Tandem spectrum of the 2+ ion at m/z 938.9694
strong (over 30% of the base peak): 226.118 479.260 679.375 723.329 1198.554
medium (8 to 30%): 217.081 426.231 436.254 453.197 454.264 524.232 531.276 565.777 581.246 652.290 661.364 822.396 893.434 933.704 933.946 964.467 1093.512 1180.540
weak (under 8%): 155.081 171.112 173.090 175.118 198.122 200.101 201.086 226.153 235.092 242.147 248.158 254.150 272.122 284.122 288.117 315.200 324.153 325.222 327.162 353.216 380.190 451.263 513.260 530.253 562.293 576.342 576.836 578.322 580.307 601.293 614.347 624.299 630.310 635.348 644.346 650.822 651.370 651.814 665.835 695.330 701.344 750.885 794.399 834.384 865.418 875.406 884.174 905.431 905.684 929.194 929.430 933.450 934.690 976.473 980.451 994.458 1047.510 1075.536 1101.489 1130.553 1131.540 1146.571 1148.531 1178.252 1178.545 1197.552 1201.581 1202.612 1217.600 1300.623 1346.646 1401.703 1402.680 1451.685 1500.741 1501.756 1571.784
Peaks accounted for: 235.09: y2 +ES; 875.41: y10; 1101.49: y12 +PE; 1198.55: y13 +P; 1451.69: y16 +PGV; 426.23: b4; 580.31: b6 +PG; 679.38: b7 +V; 1202.61: b12; 1401.70: b15 +GAA; 1500.74: b16 +V; 1571.78: b17 +A; 217.08: y2-H2O; 288.12: y3-H2O; 1180.54: y13-H2O; 562.29: b6-H2O; 661.36: b7-H2O; 200.10: int. AGA; 242.15: int. AAV; 254.15: int. PGV; 272.12: int. AAE; 324.15: int. PPE; 327.16: int. TPQ; 380.19: int. PQPG; 453.20: int. PPEE; 479.26: int. PQPGV; 524.23: int. PPEEA; 1501.76: b16 isotope
Interpretation: VTPQPGVPPEEAGAAVAAES (confidence 99%)
Elemental formula: C81H129N21O30
Error: +1.5 ppm
Intensity explained: 43%
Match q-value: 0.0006
Measured neutral mass: 1875.924 Da
Cleavage: one end was not made by the enzyme
Order not shown by the fragments: V1-Q4, P5-G6, P9-E10, E11-A12, G13-A15, E19-S20

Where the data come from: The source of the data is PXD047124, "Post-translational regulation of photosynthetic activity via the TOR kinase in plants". Derived from Nicotiana benthamiana. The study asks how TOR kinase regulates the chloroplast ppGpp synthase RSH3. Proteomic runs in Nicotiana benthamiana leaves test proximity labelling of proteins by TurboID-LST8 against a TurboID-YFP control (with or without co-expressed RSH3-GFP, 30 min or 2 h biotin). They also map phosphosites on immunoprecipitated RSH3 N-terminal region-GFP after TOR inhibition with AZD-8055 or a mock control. The sample: material: leaf; treatment: vehicle (DMSO). Proteolysis: trypsin. Precursors were fragmented using HCD; instrument: Q Exactive.